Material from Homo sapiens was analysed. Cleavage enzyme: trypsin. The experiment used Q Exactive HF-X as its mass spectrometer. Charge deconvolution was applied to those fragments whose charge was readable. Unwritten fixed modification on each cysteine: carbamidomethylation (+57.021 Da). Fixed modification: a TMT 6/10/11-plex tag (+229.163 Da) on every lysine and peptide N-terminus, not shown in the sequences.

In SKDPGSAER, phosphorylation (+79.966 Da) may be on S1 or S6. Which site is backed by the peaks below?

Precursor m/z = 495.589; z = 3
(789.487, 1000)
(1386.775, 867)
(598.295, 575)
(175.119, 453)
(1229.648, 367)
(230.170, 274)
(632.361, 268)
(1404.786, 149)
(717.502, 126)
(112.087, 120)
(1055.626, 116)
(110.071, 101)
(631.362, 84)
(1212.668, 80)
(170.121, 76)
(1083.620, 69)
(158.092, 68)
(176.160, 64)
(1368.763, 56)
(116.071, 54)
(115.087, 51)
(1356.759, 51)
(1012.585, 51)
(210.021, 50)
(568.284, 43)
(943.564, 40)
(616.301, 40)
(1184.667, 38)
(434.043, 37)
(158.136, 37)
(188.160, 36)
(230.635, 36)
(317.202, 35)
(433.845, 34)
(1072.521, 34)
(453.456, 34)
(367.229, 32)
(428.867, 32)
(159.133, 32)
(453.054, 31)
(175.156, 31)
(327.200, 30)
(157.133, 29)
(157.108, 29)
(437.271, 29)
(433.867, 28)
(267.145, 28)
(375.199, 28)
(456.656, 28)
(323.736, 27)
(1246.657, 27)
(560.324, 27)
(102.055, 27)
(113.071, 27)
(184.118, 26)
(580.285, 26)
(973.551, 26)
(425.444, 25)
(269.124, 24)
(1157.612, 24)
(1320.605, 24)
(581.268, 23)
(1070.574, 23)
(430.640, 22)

Take b1 at 317.202, b3 at 789.487 and b5 at 943.564: this evidence fits S6 and not S1. S6 bears the modification, and the peptide is SKDPGS[Phospho]AER.

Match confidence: 99%
Assigned peaks:
y1	175.119
y3	375.199
b1	317.202
b3	789.487
b5	943.564
y1-H2O	157.108
y1-NH3	158.092
y6-H3PO4	598.295
y8-H3PO4	1070.574
b6-H3PO4	1012.585
b7-H3PO4	1083.620
b8-H3PO4	1212.668
Imm-E	102.055
Imm-R-NH3	112.087
tag ion	230.170